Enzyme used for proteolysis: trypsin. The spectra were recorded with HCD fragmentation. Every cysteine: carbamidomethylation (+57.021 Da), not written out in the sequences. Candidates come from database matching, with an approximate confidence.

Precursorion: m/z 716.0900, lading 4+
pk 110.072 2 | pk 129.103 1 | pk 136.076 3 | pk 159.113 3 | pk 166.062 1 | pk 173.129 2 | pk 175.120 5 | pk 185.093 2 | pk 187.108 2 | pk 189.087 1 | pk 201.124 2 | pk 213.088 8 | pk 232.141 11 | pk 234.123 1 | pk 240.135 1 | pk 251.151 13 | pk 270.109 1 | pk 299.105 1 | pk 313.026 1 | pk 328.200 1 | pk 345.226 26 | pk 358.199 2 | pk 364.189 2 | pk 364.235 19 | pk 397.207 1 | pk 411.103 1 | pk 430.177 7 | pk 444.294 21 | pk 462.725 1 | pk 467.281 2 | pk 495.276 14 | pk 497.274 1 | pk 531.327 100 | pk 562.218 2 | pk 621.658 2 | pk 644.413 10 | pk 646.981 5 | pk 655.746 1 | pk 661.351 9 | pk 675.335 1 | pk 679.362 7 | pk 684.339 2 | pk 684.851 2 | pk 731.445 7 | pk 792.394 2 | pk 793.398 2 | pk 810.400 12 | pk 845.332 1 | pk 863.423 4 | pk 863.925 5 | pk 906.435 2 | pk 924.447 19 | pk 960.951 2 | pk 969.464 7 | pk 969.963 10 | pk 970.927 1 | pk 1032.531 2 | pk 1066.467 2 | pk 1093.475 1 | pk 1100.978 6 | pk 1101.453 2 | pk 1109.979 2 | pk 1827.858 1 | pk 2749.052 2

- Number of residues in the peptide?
  Residue count: 26.

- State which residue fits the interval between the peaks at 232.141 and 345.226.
  A residue mass of 113.084, that of leucine or isoleucine (L/I), matches the observed gap of 113.085.

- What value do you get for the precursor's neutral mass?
  The expression (m/z − 1.00728) × 4 evaluates to 2860.331 Da.

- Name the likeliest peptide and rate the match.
  1) IHLMPSMNPDGYEKSQ[Deamidated]EGDSISVIGR - very strong

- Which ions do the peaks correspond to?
  531.33 is y5, 345.23 is y3, 444.29 is y4, 924.45 is b8, 364.24 is b3, 495.28 is b4, 251.15 is b2, 810.40 is b7, 232.14 is y2, 969.96 is y18^2 13C, 644.41 is y6, 661.35 is b6-H2O, 213.09 is internal PD, 731.45 is y7, 430.18 is internal PSMN, 969.46 is y18^2, 679.36 is b6, 863.93 is y16^2 13C, 175.12 is y1, 863.42 is y16^2, 136.08 is imm Y, 159.11 is internal SV-CO, 187.11 is internal SV, 110.07 is imm H, 173.13 is internal SI-CO, 185.09 is internal PS, 201.12 is internal SI, 1032.53 is y10, 562.22 is internal PDGYE, 792.39 is b7-H2O, 906.44 is b8-H2O, 960.95 is y18-NH3^2, 467.28 is a4, 328.20 is y3-NH3, 970.93 is b17-H2O^2, 462.73 is b8^2, 270.11 is internal PDG

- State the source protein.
  Carboxypeptidase D (CPD, O75976), residues 600 to 625.